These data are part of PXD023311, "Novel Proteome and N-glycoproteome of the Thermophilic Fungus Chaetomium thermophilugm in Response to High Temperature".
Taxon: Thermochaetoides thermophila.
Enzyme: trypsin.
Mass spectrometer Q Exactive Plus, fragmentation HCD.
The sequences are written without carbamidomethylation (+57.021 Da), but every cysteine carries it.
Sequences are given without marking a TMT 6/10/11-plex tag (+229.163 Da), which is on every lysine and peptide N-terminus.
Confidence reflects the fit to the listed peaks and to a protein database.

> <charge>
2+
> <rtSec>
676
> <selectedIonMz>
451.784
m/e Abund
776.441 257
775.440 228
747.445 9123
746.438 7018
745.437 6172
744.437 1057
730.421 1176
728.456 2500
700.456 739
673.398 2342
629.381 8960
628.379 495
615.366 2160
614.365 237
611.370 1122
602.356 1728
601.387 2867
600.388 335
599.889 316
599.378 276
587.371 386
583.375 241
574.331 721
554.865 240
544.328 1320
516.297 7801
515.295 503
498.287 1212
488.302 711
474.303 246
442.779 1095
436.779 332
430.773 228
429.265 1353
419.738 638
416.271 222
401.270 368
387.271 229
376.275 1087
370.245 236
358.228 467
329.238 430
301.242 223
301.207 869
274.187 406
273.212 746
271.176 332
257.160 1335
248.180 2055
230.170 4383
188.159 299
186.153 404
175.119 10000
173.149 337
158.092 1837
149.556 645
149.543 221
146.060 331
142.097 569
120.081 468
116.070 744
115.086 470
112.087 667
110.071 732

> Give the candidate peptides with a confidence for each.
AGASLVR [99%]

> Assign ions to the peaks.
175.119 → y1
629.381 → b5
516.297 → b4
230.170 → cleaved tag
601.387 → a5
728.456 → b6
158.092 → y1-NH3
602.356 → y6
429.265 → b3
257.160 → y2-NH3
498.287 → b4-H2O
611.370 → b5-H2O
442.779 → precursor-H2O²⁺
301.207 → b1
273.212 → a1
700.456 → a6
488.302 → a4
112.087 → R-NH3 immonium
358.228 → b2
274.187 → y2
401.270 → a3
474.303 → y4
370.245 → y3-NH3
387.271 → y3

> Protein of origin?
Uncharacterized protein (CTHT_0047130, G0S9T7, Chaetomium thermophilum), residues 114 to 120.

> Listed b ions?
b1, b2, b3, b4, b5 and b6.